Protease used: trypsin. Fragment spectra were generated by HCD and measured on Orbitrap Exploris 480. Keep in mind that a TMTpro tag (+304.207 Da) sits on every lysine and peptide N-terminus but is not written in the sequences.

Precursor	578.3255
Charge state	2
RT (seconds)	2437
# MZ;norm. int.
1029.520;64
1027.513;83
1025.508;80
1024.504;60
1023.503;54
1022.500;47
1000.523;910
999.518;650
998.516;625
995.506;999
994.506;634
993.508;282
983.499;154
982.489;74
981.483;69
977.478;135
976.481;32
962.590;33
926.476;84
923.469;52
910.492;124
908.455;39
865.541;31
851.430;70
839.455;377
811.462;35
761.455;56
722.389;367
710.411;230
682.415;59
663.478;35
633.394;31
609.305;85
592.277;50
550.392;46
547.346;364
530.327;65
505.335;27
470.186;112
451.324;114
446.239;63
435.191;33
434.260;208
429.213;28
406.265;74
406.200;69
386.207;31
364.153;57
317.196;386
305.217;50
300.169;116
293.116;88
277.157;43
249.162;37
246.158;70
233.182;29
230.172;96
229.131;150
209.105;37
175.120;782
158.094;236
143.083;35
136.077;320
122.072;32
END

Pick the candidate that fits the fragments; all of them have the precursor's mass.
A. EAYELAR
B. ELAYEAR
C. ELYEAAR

The peptide is ELYEAAR (C).

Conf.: high
Explained peaks:
m/z 136.08: Imm-Y
m/z 158.09: y(1)-NH3
m/z 175.12: y(1)
m/z 229.13: y(2)-NH3
m/z 246.16: y(2)
m/z 300.17: y(3)-NH3
m/z 305.22: intact tag
m/z 317.20: y(3)
m/z 364.15: int YEA
m/z 406.20: int LYE
m/z 406.27: a(1)
m/z 429.21: y(4)-NH3
m/z 434.26: b(1)
m/z 435.19: int YEAA
m/z 446.24: y(4)
m/z 547.35: b(2)
m/z 592.28: y(5)-NH3
m/z 609.31: y(5)
m/z 682.42: a(3)
m/z 710.41: b(3)
m/z 722.39: y(6)
m/z 811.46: a(4)
m/z 839.46: b(4)
m/z 910.49: b(5)